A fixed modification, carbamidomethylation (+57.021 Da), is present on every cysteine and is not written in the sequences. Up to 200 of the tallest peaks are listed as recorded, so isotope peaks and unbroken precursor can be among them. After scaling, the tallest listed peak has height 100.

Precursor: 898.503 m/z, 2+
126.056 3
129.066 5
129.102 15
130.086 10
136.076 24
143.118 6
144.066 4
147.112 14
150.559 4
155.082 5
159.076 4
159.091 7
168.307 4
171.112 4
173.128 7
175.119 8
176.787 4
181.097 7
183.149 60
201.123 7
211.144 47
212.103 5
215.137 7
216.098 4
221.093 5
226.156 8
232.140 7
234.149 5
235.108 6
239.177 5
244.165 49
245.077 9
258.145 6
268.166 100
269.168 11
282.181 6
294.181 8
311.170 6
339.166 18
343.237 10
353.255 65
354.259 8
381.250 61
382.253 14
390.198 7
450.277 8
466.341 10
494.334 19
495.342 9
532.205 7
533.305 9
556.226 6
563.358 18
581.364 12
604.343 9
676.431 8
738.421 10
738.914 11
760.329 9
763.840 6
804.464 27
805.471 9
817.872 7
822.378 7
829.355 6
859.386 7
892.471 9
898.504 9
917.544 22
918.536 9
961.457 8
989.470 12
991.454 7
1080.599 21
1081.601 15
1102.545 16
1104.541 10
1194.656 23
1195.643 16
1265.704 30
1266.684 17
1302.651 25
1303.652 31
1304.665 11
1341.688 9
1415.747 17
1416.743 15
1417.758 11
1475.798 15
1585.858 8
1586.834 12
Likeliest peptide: PLGIISILDEECIVPK (prob. 0.99)
Mods: only the fixed ones; Elemental formula: C81H138N18O25S; Explained intensity: 58%; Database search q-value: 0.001; Observed mass: 1794.991 Da; Residues the ladder does not order: P1-L2, D9-I13
Explained peaks: 129.10 y1-H2O, 130.09 y1-NH3, 143.12 internal-LG-CO, 147.11 y1, 171.11 internal-LG, 173.13 internal-IS-CO, 183.15 a2, 201.12 internal-IS, 211.14 b2, 226.16 y2-H2O, 244.17 y2, 245.08 internal-DE, 268.17 b3, 269.17 b3 M+1, 343.24 y3, 353.26 a4, 354.26 a4 M+1, 381.25 b4, 382.25 b4 M+1, 466.34 a5, 494.33 b5, 495.34 b5 M+1, 532.21 internal-EECI, 563.36 b6-H2O, 581.36 b6, 898.50 precursor++, 989.47 y8, 1102.55 y9, 1302.65 y11, 1303.65 y11 M+1, 1304.67 y11 M+2, 1415.75 y12, 1416.74 y12 M+1, 1417.76 y12 M+2, 1585.86 y14

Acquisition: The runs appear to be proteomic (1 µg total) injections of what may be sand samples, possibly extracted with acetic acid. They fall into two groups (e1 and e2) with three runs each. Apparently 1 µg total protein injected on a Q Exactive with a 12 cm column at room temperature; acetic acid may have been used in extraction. Enzyme used for proteolysis: trypsin. Precursor fragmentation: HCD.